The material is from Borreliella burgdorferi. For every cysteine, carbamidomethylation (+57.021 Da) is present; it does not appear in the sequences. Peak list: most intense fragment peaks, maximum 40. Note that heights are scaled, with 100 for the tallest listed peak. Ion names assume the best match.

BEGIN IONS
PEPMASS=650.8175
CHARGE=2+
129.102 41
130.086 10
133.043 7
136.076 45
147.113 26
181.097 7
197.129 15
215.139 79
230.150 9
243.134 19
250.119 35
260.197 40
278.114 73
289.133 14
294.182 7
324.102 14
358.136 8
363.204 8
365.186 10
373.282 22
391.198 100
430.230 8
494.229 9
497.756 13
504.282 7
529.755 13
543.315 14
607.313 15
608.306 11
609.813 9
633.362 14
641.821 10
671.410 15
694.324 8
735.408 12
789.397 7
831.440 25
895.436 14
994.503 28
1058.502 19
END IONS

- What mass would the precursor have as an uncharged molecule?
  The expression (m/z − 1.00728) × 2 evaluates to 1299.620 Da.

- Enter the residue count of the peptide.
  Length: 10 residues.

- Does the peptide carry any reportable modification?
  Reportable modification: yes; oxidation on M9.

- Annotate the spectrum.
  215.139: a2, 136.076: immonium Y, 129.102: y1-H2O, 994.503: y8-CH4SO, 147.113: y1, 831.440: y7-CH4SO, 243.134: b2, 1058.502: y8, 671.410: y6-CH4SO, 607.313: y5, 543.315: y5-CH4SO, 895.436: y7, 529.755: y8++, 497.756: y8-CH4SO++, 735.408: y6, 130.086: y1-NH3, 365.186: y3, 230.150: y2-CH4SO, 494.229: y4, 694.324: b5, 430.230: y4-CH4SO, 133.043: immonium C(cam), 789.397: b6-H2O

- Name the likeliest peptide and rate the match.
  EIYCKIEAM[Oxidation]K (prob. 0.99)

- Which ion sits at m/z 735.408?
  Ion: y6. m/z: 735.408. Corresponds to the last 6 residues (KIEAMK), charge 1+.

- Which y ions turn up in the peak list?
  y1, y3, y4, y5, y6, y7 and y8.